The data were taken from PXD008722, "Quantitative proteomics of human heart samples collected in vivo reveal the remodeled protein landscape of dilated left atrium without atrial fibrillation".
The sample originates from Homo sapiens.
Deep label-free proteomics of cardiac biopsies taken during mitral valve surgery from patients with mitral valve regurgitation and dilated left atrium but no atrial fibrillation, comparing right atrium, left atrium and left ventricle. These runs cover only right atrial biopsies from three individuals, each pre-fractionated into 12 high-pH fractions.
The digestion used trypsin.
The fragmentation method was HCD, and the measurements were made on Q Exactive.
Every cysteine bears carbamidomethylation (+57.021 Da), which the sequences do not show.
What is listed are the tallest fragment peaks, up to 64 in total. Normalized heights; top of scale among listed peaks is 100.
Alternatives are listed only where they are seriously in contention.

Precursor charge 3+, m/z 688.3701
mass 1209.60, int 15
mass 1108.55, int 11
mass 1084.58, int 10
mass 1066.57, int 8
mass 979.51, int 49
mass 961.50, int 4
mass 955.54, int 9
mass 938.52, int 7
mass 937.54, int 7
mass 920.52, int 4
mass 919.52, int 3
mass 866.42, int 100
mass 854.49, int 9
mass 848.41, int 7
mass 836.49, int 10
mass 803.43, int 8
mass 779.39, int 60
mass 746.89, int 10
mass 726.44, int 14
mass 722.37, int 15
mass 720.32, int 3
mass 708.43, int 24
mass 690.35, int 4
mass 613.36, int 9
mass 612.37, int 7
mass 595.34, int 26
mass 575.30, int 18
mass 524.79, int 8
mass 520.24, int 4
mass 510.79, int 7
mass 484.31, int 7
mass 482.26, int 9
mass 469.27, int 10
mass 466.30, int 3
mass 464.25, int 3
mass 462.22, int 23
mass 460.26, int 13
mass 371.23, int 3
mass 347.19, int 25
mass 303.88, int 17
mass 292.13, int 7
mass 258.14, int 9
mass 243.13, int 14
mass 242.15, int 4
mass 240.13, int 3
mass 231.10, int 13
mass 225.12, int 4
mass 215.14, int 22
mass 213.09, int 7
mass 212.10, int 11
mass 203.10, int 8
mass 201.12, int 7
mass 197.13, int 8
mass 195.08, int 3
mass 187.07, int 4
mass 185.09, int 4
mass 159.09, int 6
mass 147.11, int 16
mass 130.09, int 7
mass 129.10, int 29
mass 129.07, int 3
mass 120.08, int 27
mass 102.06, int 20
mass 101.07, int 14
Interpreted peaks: 147.11 y1 +K | 347.19 y3 +AQ[Deamidated] | 462.22 y4 +D | 575.30 y5 +L | 722.37 y6 +F | 779.39 y7 +G | 866.42 y8 +S | 979.51 y9 +L | 1108.55 y10 +E | 1209.60 y11 +T | 243.13 b2 +EL | 371.23 b3 +K | 613.36 b5 +EL | 726.44 b6 +L | 854.49 b7 +Q | 955.54 b8 +T | 1084.58 b9 +E | 129.10 y1-18 | 130.09 y1-17 | 258.14 y2-18 | 848.41 y8-18 | 961.50 y9-18 | 225.12 b2-18 | 482.26 b4-18 | 595.34 b5-18 | 708.43 b6-18 | 836.49 b7-18 | 937.54 b8-18 | 938.52 b8-17 | 469.27 b8-18^2 | 1066.57 b9-18 | 102.06 a1 | 215.14 a2 | 187.07 int DA | 201.12 int LS | 203.10 int TE-28 | 213.09 int TE-18 | 231.10 int TE | 242.15 int LQ | 292.13 int SGF | 484.31 int LKEL | 101.07 imm. Q | 120.08 imm. F
Possible identities:
- ELKELLQTELSGFLDAQ[Deamidated]K [near certain, 98%]
Molecular formula: C92H151N21O32 | Calculated monoisotopic mass: 2062.0834 Da | Error: +2.5 ppm | Cleavages seen: 14 of 17 | Source protein: Protein S100-A1 (S100A1, P23297) | Position in protein: 33-50 | Protein's organism: Homo sapiens | Neutral mass: 2062.088 Da | Residues whose order the peaks leave open: E1-L2, E4-L5, A16-Q17